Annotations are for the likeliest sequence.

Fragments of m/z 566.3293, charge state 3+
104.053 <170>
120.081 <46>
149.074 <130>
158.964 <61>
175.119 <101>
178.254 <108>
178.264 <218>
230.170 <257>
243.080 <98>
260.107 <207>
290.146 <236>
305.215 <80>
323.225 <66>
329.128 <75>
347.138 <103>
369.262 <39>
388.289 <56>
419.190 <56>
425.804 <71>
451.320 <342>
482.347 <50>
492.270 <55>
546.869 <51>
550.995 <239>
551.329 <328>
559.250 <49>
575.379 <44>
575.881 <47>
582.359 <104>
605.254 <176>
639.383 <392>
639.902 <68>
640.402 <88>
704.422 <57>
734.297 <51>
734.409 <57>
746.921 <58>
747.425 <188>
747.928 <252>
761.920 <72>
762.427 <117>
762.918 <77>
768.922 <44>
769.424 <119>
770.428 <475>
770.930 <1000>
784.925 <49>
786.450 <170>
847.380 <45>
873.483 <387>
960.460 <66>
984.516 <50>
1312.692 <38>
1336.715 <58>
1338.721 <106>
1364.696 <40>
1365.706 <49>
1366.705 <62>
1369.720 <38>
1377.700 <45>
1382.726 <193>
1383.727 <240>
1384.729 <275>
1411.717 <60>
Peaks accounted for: 175.12: y1 | 290.15: y2 | 305.22: whole tag | 369.26: b1++ | 419.19: y3 | 425.80: b2++ | 482.35: b3++ | 546.87: b4++ | 575.38: b5++ | 575.88: b5++ iso1 | 605.25: y5 | 639.90: b6++ | 640.40: b6++ iso1 | 704.42: b7++ | 734.30: y6 | 847.38: y7 | 960.46: y8
ID: (tmtpro)-K(tmtpro)LLEGEEN(deam)R, 90%
PTMs: a TMTpro tag on the N-terminus, a TMTpro tag on K1 and deamidation on N8; Molecular formula: C61[13C]14H127N15[15N]4O24; Calculated monoisotopic mass: 1695.9652 Da; Share of listed intensity explained: 15%; Bond coverage: 8 of 8; Measured neutral mass: 1695.966 Da; Residues the ladder does not order: none

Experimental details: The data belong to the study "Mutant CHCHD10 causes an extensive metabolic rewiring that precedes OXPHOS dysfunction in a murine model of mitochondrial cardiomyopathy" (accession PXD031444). Material from Mus musculus was analysed. Enzymatic digestion was performed using trypsin. Spectra from Orbitrap Fusion Lumos, fragmentation method HCD.